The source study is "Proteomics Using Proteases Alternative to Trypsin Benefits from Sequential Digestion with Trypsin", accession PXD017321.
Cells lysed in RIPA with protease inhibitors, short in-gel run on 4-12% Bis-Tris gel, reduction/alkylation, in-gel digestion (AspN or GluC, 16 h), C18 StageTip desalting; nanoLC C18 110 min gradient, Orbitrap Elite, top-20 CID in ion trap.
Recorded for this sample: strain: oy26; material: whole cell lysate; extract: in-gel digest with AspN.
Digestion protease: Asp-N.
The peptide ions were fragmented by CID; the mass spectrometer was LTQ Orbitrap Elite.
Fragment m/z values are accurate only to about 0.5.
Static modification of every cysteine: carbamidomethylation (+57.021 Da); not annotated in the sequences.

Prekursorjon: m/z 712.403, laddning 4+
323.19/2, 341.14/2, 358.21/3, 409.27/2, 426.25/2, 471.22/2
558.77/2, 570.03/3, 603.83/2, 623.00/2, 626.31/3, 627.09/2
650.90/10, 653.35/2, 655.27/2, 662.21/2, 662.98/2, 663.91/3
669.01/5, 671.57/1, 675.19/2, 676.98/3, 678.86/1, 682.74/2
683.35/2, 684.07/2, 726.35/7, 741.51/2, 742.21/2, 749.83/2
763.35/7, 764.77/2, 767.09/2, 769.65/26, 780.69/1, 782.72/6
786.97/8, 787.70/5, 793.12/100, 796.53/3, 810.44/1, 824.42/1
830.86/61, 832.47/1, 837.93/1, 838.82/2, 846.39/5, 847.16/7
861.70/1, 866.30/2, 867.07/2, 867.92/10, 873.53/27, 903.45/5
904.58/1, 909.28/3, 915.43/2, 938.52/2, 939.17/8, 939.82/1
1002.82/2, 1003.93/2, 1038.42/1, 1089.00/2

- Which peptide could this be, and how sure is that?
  {"DNQLAETAQAIQQAILRLQNIAAKPK": 0.99}

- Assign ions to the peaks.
  341.14,b(3)-NH3
358.21,b(3)
471.22,b(4)
570.03,y(10)(2+)
782.72,y(14)(2+)
793.12,y(22)(3+)
830.86,y(23)(3+)
873.53,y(24)(3+)
938.52,y(17)(2+)
1002.82,y(18)(2+)

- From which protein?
  Endocytosis protein end4 (end4, Q9P6L5), residues 871 to 896.

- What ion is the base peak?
  Peak at m/z 793.12, assigned y(22)(3+): the last 22 residues (AETAQAIQQAILRLQNIAAKPK), charge 3+.

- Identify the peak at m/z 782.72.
  For m/z 782.72, the assignment is y(14)(2+): the last 14 residues (QAILRLQNIAAKPK), charge 2+.

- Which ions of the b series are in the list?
  b3 and b4.